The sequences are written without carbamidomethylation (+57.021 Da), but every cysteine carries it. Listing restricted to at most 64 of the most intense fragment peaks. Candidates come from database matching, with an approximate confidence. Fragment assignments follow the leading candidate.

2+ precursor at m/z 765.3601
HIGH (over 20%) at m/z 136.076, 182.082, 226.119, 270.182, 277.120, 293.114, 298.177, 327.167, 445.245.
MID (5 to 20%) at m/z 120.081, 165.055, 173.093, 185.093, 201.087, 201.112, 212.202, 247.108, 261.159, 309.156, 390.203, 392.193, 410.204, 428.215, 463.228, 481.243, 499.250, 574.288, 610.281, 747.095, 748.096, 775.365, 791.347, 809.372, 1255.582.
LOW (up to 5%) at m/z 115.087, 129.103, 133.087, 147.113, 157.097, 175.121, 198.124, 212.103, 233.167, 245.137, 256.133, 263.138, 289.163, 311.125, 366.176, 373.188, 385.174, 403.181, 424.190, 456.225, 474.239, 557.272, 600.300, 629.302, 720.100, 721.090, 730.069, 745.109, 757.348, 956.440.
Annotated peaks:
120.081  imm(F)
136.076  imm(Y)
157.097  a2
173.093  int TA
182.082  y1
185.093  b2
198.124  int PQ-CO
201.087  int AE
226.119  int PQ
233.167  int IF-CO
261.159  int IF
270.182  a3
277.120  int FE
293.114  y2-H2O
298.177  b3
309.156  int PQT-H2O
311.125  y2
327.167  int PQT
373.188  int FPQ
390.203  int IFE
403.181  int TTAE
424.190  int FEF
428.215  int PQTT
445.245  b4
474.239  int FPQT
499.250  int PQTTA
574.288  b5
809.372  y7
956.440  y8
Top candidate: (fo)-GVIFEFPQTTAEY
Confidence in the match: 90%
Mods: formylation on the N-terminus
Elemental formula: C72H100N14O23
Mass error: -1.9 ppm
Share of listed intensity explained: 69%
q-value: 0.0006
Residues the ladder does not order: G1-V2, P7-A11

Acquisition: The analysed material came from Sordaria macrospora. Conditions of this sample: material: mycelium; medium: Sordaria Westergaard's medium with 50 nM biotin and 40 mg/L arginine; time: 4 days growth; treatment: biotin boost 10 µM, 30 min; extract: biotin affinity purification (Strep-Tactin). enzyme=trypsin. The mass spectrometer was Q Exactive HF. Charge deconvolution was applied to those fragments whose charge was readable.